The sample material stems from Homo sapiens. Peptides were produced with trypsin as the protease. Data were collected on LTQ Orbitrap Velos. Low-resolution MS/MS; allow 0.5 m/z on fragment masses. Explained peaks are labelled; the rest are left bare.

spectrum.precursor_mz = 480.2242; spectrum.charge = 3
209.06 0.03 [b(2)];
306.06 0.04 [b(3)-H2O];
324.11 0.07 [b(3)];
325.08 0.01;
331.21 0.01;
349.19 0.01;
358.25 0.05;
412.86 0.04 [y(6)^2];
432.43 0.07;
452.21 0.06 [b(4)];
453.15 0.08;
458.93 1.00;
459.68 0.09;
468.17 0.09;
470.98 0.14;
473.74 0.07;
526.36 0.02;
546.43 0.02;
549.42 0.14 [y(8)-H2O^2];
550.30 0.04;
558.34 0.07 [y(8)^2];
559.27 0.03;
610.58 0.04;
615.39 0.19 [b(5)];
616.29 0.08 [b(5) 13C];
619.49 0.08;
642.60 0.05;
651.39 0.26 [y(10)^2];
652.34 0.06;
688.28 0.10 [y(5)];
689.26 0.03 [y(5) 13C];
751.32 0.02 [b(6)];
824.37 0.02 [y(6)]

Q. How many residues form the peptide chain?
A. 11 residues long.

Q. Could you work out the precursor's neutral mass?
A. Taking the proton mass 1.00728 off the m/z and then multiplying by 3 gives 1437.651 Da.

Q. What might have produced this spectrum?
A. HADQYK[Label:13C(6)15N(2)]EQM[Oxidation]EK[Label:13C(6)15N(2)] - confident, 99%

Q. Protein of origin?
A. Myosin-10 (MYH10, P35580), residues 1864 to 1874.

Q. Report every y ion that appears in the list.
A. y5, y6, y8 and y10.

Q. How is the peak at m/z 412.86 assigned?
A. The ion y(6)^2 gives the peak at m/z 412.86; it corresponds to the last 6 residues (KEQMEK), charge 2+.

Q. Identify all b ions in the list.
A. b2, b3, b4, b5 and b6.